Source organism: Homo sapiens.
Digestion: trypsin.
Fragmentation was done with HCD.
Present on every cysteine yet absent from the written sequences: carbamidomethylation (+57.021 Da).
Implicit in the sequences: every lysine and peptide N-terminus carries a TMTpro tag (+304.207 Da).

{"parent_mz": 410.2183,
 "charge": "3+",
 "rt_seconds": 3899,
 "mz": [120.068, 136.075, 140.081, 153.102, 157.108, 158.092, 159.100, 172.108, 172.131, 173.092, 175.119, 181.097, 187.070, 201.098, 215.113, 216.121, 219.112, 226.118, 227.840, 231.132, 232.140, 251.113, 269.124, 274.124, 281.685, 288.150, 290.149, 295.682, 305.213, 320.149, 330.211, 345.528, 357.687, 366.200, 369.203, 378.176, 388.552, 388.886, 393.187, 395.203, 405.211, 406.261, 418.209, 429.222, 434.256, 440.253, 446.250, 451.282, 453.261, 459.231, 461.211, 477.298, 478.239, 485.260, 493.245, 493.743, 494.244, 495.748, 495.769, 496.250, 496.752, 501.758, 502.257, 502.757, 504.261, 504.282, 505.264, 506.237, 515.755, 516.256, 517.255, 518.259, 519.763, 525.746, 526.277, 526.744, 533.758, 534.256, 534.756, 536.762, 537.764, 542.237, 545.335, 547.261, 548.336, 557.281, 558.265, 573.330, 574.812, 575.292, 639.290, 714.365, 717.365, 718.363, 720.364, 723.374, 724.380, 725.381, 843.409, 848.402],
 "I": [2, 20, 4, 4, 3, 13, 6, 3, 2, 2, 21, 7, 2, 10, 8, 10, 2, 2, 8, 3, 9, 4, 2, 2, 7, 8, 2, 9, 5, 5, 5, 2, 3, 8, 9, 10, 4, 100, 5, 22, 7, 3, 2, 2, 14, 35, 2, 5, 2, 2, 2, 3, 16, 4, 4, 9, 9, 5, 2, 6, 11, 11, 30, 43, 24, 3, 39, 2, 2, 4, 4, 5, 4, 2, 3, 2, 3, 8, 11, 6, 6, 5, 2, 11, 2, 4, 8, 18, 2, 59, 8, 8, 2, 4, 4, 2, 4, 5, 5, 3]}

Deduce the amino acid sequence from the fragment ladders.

Neutral precursor mass: 1227.633 Da, from m/z 410.2183 at charge 3+.

y series, read from the C-terminus, beginning at water plus a proton (19.018):
y1 175.119: +156.101 = R
y2 232.140: +57.021 = G
y3 395.203: +163.063 = Y
y4 542.237: +147.034 = M(+15.99)
y5 639.290: +97.053 = P
MH+ exceeds the last y ion by 589.35, corresponding to a gap, perhaps E + R, or V + W, after taking off the terminal +304.21

Putting the steps together: <589.35>PM[Oxidation]YGR. This is not a full sequence.

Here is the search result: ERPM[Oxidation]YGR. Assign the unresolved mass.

Gap 589.35 -> [TMTpro]-ER (589.351)
Whole peptide: calculated 1227.635 Da, measured 1227.633.

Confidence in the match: 0.99
Labelled peaks:
- precursor-CH4SO+++, 388.89
- y5-CH4SO, 575.29
- y3, 395.20
- y1, 175.12
- Imm-Y, 136.08
- b2-NH3, 573.33
- y4-CH4SO, 478.24
- b1, 434.26
- y1-NH3, 158.09
- y3-NH3, 378.18
- b2++, 295.68
- y2, 232.14
- y5-CH4SO++, 288.15
- y2-NH3, 215.11
- y5, 639.29
- whole tag, 305.21
- y5++, 320.15
- y4, 542.24
- y1-H2O, 157.11
- a1, 406.26